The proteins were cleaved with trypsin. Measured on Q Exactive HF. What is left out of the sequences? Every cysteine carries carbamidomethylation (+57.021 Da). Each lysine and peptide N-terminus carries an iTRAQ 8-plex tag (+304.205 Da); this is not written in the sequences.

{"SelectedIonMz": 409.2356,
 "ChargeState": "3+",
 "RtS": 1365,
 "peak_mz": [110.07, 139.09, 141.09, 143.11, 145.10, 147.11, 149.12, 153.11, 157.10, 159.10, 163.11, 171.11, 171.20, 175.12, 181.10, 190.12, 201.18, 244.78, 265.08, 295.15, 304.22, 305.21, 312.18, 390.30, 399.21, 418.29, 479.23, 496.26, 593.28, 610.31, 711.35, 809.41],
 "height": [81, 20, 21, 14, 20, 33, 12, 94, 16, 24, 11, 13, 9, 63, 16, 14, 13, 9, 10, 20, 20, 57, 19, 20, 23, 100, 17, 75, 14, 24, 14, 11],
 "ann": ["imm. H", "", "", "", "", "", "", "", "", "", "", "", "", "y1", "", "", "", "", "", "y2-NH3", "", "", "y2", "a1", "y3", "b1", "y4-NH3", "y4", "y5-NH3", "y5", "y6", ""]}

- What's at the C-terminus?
  Arginine, R.

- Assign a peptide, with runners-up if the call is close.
  IPTNPSHR (confidence 99%)

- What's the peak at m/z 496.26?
  Ion y4 is the peak at m/z 496.26: the last 4 residues (PSHR), charge 1+.

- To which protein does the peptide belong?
  EGF-containing fibulin-like extracellular matrix protein 1 (EFEMP1, A0A452FHB5), residues 154 to 161; the same sequence is also encoded elsewhere (other genes: 1).